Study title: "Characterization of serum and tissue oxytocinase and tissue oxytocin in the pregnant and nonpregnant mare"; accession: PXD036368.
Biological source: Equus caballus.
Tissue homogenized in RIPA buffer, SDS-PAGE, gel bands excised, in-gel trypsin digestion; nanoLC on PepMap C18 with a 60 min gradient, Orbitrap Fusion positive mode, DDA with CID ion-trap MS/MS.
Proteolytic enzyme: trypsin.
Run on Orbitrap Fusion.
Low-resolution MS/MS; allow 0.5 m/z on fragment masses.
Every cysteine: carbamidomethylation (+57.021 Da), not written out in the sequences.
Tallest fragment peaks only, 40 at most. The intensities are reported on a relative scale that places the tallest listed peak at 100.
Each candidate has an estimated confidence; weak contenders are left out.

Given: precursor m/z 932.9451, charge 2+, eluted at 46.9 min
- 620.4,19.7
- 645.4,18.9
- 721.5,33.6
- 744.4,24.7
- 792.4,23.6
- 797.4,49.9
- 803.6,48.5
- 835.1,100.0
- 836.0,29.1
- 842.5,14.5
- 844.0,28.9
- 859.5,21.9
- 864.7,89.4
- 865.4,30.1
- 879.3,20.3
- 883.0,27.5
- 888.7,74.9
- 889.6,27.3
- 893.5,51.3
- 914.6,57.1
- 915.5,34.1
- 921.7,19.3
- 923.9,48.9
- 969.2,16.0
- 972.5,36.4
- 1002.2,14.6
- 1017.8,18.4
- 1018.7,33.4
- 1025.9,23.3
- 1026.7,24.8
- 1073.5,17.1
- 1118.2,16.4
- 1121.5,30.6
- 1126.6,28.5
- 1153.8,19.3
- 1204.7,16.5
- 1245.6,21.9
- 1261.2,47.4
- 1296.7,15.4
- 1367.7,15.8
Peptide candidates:
#1 (pyro)-QGSLEFVDITATGDDVSK: strong
Modifications: cyclisation to pyroglutamate on the N-terminus | Chemical formula: C80H125N19O32 | Theoretical neutral mass: 1863.8738 Da | From protein: Glutaredoxin-1 (GLRX, A0A5F5PPQ9) | Protein positions: 40-57 | Species: Equus caballus | Neutral mass: 1863.876 Da
Identified fragments:
y6 620.4
y7 721.5
y8 792.4
y9 893.5
y11 1121.5
y13 1367.7
b6 645.4
b7 744.4
b8 859.5
b9 972.5
b10 1073.5
b12 1245.6
b8-NH3 842.5
b11-H2O 1126.6
parent-H2O^2 923.9